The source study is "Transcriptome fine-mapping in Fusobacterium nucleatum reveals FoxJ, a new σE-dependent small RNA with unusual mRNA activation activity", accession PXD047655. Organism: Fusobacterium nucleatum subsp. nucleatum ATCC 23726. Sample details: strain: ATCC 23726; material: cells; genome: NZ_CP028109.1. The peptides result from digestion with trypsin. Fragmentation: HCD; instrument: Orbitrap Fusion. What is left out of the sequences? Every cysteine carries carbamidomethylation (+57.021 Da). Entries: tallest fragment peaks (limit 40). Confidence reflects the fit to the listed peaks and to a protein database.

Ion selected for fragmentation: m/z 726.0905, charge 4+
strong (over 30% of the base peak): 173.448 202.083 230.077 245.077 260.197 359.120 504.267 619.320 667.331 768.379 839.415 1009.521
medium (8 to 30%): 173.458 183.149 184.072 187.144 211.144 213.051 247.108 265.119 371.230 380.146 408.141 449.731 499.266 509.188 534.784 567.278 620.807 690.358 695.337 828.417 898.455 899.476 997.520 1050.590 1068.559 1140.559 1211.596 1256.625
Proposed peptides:
1) NDEYGDPLINDHHAVAMGLATYDELK [0.90]
Molecular formula: C126H189N33O44S
Intensity explained: 71%
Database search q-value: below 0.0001
Protein: Phosphoribosylaminoimidazole-succinocarboxamide synthase (purC, Q8REV1)
Location: 124-149
Residues whose order the peaks leave open: N1-D2, Y4-D11, H12-V15, G18-L19, D23-E24, L25-K26
Fragment ions:
| m/z | ion |
|---|---|
| 260.197 | y2 |
| 504.267 | y4 |
| 667.331 | y5 |
| 768.379 | y6 |
| 839.415 | y7 |
| 1009.521 | y9 |
| 1140.559 | y10 |
| 1211.596 | y11 |
| 828.417 | y15^2+ |
| 230.077 | b2 |
| 359.120 | b3 |
| 371.230 | y3-H2O |
| 213.051 | b2-NH3 |
| 202.083 | a2 |
| 183.149 | internal PL-CO |
| 211.144 | internal PL |
| 245.077 | internal DE |
| 247.108 | internal TY-H2O |
| 265.119 | internal TY |
| 380.146 | internal TYD |
| 408.141 | internal DEY |
| 509.188 | internal TYDE |
| 690.358 | internal PLINDH |